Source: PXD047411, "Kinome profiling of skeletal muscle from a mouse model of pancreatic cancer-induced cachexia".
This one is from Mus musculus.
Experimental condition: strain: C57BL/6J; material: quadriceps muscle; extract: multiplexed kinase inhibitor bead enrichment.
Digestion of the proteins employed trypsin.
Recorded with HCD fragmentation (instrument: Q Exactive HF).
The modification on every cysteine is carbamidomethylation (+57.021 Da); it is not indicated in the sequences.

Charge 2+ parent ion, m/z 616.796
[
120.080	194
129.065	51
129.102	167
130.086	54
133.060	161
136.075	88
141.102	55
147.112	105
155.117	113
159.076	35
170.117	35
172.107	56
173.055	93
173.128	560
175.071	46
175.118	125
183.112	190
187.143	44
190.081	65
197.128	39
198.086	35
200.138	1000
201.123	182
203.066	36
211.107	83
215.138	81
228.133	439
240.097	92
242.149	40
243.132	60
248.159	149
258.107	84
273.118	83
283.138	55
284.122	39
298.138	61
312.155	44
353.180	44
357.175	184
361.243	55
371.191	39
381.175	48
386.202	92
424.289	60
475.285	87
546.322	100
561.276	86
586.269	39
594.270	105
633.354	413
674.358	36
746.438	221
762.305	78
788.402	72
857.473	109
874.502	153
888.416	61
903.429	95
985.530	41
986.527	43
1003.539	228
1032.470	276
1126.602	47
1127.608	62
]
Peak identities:
a(2)+: 173.13
y(1)+: 175.12
b(2)-H2O+: 183.11
b(2)+: 201.12
b(3)-H2O+: 312.16
y(4)+: 561.28
y(5)+: 674.36
y(6)+: 788.40
y(7)+: 903.43
y(8)+: 1032.47
Peptide call: TVEDNLAWER, 99%
Molecular formula: C53H81N15O19
Bond coverage: 6 of 9
Residues whose order the peaks leave open: T1-V2, A7-E9